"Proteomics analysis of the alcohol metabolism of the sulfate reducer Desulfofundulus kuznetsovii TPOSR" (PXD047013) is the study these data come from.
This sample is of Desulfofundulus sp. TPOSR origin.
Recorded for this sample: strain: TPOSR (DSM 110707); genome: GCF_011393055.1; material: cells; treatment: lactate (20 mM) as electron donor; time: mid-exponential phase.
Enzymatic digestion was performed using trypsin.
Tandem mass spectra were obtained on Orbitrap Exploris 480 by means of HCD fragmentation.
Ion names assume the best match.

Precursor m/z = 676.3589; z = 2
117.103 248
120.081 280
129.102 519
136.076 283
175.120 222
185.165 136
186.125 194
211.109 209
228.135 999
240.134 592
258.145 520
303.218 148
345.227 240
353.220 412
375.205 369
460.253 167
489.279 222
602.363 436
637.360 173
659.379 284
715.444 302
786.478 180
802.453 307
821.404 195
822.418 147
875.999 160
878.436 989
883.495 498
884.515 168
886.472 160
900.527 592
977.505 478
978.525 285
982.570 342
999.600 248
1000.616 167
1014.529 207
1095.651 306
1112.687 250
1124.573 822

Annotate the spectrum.
120.081: imm. F, 175.120: y1, 211.109: b2-NH3, 228.135: b2, 345.227: y3, 375.205: b3, 460.253: y4, 821.404: y7, 878.436: y8, 977.505: y9, 1124.573: y10

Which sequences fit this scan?
VQFVGFVDDLGR [0.99]

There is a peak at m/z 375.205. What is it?
The m/z 375.205 peak is b3, meaning the first 3 residues (VQF), charge 1+.

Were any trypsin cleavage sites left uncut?
The peptide contains none.

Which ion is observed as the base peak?
It is b2 at m/z 228.135: the first 2 residues (VQ), charge 1+.

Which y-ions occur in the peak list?
y1, y3, y4, y7, y8, y9 and y10.